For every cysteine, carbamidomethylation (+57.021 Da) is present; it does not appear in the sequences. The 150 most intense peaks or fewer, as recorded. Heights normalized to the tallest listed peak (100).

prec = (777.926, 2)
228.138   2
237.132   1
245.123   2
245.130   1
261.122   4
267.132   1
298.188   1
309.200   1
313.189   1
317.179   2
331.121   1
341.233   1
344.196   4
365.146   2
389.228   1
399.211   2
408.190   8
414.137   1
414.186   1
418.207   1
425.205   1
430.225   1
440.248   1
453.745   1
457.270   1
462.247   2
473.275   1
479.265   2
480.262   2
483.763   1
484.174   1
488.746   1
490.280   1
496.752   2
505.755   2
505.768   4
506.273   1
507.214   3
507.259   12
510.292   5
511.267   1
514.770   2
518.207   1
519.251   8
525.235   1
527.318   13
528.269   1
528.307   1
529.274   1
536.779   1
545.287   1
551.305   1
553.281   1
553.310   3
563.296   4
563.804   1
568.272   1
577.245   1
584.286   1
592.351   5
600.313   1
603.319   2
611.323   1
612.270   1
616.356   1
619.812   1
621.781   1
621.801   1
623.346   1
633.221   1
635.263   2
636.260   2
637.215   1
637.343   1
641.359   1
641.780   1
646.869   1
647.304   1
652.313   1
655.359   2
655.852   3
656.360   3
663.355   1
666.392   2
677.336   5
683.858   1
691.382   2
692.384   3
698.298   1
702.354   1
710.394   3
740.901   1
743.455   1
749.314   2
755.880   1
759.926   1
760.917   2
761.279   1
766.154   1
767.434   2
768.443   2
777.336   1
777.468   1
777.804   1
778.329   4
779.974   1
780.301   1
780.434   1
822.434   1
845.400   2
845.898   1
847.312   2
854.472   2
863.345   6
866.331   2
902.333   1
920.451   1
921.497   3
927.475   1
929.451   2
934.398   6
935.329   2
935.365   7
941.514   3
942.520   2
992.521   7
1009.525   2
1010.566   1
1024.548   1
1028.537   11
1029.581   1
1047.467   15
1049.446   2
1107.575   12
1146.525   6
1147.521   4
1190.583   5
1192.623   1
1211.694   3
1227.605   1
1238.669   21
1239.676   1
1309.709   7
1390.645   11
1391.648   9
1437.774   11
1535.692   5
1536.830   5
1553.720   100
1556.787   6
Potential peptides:
1. IARPDLTSSSPIAQV | 99%
Molecular formula: C67H115N19O23; Cleavages seen: 11 of 14; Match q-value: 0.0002; Protein match: TonB-dependent receptor (CCNA_02910, A0A0H3CBS1); Protein's organism: Caulobacter vibrioides; Neutral mass: 1553.837 Da; Peptide ends: one end was not made by the enzyme
Peak labels: y(3) = 317.179; y(5) = 527.318; b(3) = 341.233; b(5) = 553.310; b(6) = 666.392; b(7) = 767.434; b(8) = 854.472; b(9) = 941.514; b(10) = 1028.537; b(10)++ = 514.770; b(11)++ = 563.296; b(12) = 1238.669; b(13) = 1309.709; b(13)++ = 655.359; b(14) = 1437.774; y(5)-NH3 = 510.292; b(9)-H2O++ = 462.247; b(10)-H2O++ = 505.768; b(11)-H2O = 1107.575; b(12)-NH3++ = 611.323; b(14)-H2O++ = 710.394; int(IAQ) = 313.189; b(10)-H2O++ M+1 = 506.273; b(9) M+1 = 942.520; b(12) M+1 = 1239.676

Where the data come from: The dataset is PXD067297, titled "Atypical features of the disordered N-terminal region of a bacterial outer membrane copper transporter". Taxonomy: Caulobacter vibrioides NA1000. Recorded for this sample: strain: NA1000; medium: PYE. The peptides come from proteins digested with trypsin. The spectra were recorded on timsTOF Pro.